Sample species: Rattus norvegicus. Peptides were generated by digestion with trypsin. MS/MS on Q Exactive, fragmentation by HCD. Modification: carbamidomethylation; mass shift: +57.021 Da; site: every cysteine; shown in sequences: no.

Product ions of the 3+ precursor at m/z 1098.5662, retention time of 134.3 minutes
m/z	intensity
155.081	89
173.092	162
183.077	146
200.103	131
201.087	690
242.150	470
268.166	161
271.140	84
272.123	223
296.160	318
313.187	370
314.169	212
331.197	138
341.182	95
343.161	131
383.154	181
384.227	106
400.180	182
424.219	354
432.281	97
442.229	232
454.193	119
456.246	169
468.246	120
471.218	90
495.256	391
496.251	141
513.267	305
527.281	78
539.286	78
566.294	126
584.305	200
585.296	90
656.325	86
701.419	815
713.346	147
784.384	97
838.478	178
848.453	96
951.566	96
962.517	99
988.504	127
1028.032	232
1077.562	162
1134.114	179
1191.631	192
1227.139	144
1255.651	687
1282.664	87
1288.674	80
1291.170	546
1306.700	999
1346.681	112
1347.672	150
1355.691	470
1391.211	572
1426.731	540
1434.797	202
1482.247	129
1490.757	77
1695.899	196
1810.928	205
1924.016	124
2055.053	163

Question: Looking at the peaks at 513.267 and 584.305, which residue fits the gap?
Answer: The step is 71.038; alanine (A) has residue mass 71.037 and matches it.

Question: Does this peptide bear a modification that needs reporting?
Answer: No, none to report.

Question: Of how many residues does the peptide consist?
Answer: The peptide is 31 residues long.

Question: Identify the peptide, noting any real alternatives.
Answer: {"EALQAAEAGADLVMLDNFKPEELHPTAATLK": "confident"}

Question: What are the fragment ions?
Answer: 173.092 a2 | 183.077 b2-H2O | 200.103 internal-QA | 201.087 b2 | 242.150 internal-LQ | 271.140 internal-QAA | 272.123 internal-AAE | 296.160 b3-H2O | 313.187 internal-ALQ | 314.169 b3 | 341.182 internal-PTAA | 343.161 internal-LDN | 384.227 internal-ALQA | 400.180 internal-QAAE | 424.219 b4-H2O | 432.281 y4 | 442.229 b4 | 495.256 b5-H2O | 513.267 b5 | 566.294 b6-H2O | 584.305 b6 | 701.419 y7 | 713.346 b7 | 784.384 b8 | 838.478 y8 | 848.453 y15++ | 951.566 y9 | 962.517 y17++ | 1028.032 y18++ | 1077.562 y19++ | 1134.114 y20++ | 1191.631 y21++ | 1227.139 y22++ | 1255.651 y23++ | 1282.664 y24-NH3++ | 1291.170 y24++ | 1306.700 y12 | 1346.681 y25-H2O++ | 1355.691 y25++ | 1391.211 y26++ | 1426.731 y27++ | 1434.797 y13 | 1482.247 y28-NH3++ | 1490.757 y28++ | 1695.899 y15 | 1810.928 y16 | 1924.016 y17 | 2055.053 y18

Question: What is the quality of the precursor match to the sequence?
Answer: The m/z calculates to 1098.5623, so the error is +3.6 ppm.

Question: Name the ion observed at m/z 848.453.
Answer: What appears at m/z 848.453 is y15++, namely the last 15 residues (NFKPEELHPTAATLK), charge 2+.

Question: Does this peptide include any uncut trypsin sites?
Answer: None present.

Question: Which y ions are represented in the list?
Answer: y4, y7, y8, y9, y12, y13, y15, y16, y17, y18, y19, y20, y21, y22, y23, y24, y25, y26, y27 and y28.